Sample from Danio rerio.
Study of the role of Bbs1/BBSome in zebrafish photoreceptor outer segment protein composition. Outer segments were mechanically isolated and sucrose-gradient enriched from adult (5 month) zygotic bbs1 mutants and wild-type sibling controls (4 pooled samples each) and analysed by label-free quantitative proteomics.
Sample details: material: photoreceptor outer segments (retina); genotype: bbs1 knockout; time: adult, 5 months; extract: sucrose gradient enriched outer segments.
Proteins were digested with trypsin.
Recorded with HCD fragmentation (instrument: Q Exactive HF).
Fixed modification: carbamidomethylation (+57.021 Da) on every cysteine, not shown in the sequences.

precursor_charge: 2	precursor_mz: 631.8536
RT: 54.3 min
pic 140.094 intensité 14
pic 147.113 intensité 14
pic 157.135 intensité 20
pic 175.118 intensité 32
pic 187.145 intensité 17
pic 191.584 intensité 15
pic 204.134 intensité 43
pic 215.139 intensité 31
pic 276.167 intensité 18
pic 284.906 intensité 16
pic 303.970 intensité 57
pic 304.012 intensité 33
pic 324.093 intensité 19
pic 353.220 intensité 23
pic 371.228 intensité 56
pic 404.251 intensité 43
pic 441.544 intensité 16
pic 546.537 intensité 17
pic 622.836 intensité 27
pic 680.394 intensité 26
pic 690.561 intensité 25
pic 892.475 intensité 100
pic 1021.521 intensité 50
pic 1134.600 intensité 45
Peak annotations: 147.113 = y(1), 204.134 = y(2), 353.220 = b(3)-H2O, 371.228 = b(3), 404.251 = y(4), 680.394 = y(6), 892.475 = y(8), 1021.521 = y(9), 1134.600 = y(10)
Putative peptide: KLEPDYISLGK, probability 99%
PTMs: none; Precursor mass error: +0.7 ppm; Matched intensity: 53%; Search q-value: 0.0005; From protein: Protein disulfide-isomerase A4 (pdia4, Q1ECX9); Residues the ladder does not order: P4-D5, Y6-I7, S8-L9